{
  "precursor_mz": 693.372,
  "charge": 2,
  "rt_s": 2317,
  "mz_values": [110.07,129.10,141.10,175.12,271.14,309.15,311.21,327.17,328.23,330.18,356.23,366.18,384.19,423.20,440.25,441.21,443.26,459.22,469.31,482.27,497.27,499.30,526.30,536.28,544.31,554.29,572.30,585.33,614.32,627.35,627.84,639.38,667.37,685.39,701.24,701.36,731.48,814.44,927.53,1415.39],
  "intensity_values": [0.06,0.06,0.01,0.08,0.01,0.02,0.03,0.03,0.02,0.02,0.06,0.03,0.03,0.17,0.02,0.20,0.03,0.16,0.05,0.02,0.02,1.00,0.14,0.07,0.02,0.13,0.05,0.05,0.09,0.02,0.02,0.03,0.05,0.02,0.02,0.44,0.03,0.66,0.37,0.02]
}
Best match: ESK(gg)ILSDPNIR
Estimated confidence: confident
Modifications: a diglycine remnant of ubiquitin on K3
Share of listed intensity explained: 81%
Backbone bonds with an ion: 7 of 10
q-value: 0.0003
Precursor neutral mass: 1384.729 Da
Identified fragments: 175.12 [y1]; 328.23 [int K(gg)I-CO]; 330.18 [int SK(gg)]; 356.23 [int K(gg)I]; 441.21 [b3-H2O]; 443.26 [int SK(gg)I]; 459.22 [b3]; 469.31 [int K(gg)IL]; 482.27 [y4-NH3]; 499.30 [y4]; 544.31 [a4]; 554.29 [b4-H2O]; 572.30 [b4]; 585.33 [y9^2]; 614.32 [y5]; 667.37 [b5-H2O]; 685.39 [b5]; 701.36 [y6]; 814.44 [y7]; 927.53 [y8]

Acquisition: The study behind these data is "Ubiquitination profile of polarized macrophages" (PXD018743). Origin (species): Mus musculus. The sample: material: macrophages; treatment: lipopolysaccharide; extract: K-ε-GG ubiquitin remnant peptide enrichment. Proteins were cut into peptides with trypsin. The instrument was Q Exactive, and the fragmentation method was HCD.